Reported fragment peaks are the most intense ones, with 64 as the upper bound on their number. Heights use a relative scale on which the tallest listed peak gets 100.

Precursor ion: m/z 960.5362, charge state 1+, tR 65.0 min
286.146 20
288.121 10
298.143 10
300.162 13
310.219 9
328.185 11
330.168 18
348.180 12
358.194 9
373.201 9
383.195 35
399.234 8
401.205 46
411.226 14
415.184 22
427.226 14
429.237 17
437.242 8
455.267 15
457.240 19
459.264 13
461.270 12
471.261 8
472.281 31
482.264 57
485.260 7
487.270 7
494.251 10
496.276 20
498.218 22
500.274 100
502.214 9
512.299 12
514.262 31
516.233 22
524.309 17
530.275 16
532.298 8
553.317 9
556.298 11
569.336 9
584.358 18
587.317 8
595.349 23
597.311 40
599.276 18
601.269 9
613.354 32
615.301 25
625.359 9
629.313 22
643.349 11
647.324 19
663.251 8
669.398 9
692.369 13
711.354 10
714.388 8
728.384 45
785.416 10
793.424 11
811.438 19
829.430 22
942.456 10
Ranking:
  TIVDALDTL 75%
  TLVDALDTL 25%
These differ only by I and L, which have the same mass.
Peaks accounted for (top candidate): 328.185 int IVD, 330.168 y3-H2O+, 348.180 y3+, 401.205 int ALDT, 411.226 b4-H2O+, 415.184 int DALD, 429.237 b4+, 461.270 y4+, 472.281 a5+, 482.264 b5-H2O+, 500.274 b5+, 532.298 y5+, 595.349 b6-H2O+, 613.354 b6+, 629.313 y6-H2O+, 647.324 y6+, 728.384 b7+, 829.430 b8+

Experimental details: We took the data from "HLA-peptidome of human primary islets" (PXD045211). The material is from Homo sapiens. Take into account that no protease digestion was applied to these peptides. Instrument for these spectra: timsTOF SCP.